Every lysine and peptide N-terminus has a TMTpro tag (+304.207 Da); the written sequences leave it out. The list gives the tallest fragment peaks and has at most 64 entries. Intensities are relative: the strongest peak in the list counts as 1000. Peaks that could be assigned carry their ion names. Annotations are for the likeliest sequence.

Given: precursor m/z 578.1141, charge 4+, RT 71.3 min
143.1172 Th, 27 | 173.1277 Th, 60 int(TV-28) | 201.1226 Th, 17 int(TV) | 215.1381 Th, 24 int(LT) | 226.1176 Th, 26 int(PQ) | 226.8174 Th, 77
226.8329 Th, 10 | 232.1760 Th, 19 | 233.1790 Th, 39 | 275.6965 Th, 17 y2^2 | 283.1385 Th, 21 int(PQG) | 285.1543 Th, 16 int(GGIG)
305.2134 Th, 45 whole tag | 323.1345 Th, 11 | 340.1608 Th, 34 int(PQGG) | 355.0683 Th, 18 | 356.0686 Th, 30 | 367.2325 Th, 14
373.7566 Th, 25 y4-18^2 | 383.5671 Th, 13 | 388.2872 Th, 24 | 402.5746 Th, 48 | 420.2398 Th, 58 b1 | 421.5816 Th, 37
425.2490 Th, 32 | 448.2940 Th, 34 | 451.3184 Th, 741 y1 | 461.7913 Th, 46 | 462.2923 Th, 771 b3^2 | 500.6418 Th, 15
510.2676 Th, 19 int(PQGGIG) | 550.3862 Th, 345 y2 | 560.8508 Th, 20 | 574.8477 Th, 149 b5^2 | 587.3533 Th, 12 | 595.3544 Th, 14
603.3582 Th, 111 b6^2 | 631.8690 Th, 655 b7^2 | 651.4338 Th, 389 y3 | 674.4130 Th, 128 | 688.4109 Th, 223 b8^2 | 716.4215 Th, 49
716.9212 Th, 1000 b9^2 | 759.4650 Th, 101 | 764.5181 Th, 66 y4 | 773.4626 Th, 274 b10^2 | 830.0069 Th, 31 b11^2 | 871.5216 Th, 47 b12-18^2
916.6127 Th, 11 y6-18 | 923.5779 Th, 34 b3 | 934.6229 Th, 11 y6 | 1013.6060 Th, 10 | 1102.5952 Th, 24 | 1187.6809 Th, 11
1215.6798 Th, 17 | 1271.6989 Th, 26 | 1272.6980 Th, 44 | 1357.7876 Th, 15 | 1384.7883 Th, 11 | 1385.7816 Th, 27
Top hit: DAKPQGGIGLLTVK
Probability correct: 99%
Also possible: none
Modifications: only the fixed ones | Error: -1.2 ppm | Matched intensity: 84% | Residues whose order the peaks leave open: A2-K3, P4-Q5

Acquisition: The protease here was trypsin. Measurements were performed with Orbitrap Fusion Lumos as the instrument.